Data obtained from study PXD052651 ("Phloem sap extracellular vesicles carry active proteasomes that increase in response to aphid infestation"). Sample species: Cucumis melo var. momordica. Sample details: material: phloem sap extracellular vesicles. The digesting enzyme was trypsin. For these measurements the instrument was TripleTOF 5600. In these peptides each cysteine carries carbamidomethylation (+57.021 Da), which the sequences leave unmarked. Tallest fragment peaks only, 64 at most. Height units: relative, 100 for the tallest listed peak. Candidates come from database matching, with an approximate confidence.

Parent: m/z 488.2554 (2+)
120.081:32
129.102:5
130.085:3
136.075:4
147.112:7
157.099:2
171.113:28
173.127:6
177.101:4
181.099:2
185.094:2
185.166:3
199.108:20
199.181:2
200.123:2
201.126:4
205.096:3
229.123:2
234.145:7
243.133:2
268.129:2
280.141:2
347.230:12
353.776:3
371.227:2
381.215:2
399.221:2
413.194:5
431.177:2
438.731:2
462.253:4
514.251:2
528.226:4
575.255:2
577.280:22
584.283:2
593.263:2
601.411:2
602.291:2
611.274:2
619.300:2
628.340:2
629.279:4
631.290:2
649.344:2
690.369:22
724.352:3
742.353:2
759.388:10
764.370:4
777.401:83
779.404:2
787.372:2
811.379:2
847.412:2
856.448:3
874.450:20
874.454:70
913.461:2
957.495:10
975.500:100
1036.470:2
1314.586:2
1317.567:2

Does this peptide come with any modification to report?
No, none to report.

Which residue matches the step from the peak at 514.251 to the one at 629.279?
The gap equals 115.028 and corresponds to aspartate (D), which has a residue mass of 115.027.

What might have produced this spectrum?
TPSLDDLSK
Probability correct: 0.99

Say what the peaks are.
129.10 → y1-H2O
130.09 → y1-NH3
147.11 → y1
171.11 → a2
181.10 → b2-H2O
199.11 → b2
234.15 → y2
268.13 → b3-H2O
280.14 → y5-H2O²⁺
347.23 → y3
371.23 → a4
381.22 → b4-H2O
399.22 → b4
431.18 → internal SLDD
462.25 → y4
514.25 → b5
528.23 → internal PSLDD
577.28 → y5
611.27 → b6-H2O
629.28 → b6
690.37 → y6
724.35 → b7-H2O
742.35 → b7
759.39 → y7-H2O
777.40 → y7
811.38 → b8-H2O
856.45 → y8-H2O
874.45 → y8
975.50 → precursor

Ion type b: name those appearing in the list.
b2, b4, b5, b6 and b7.

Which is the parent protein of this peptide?
shikimate dehydrogenase (NADP(+)) (E6C27_scaffold243G004420, A0A5A7TS71), residues 250 to 258; number of other genes with the same peptide: 1.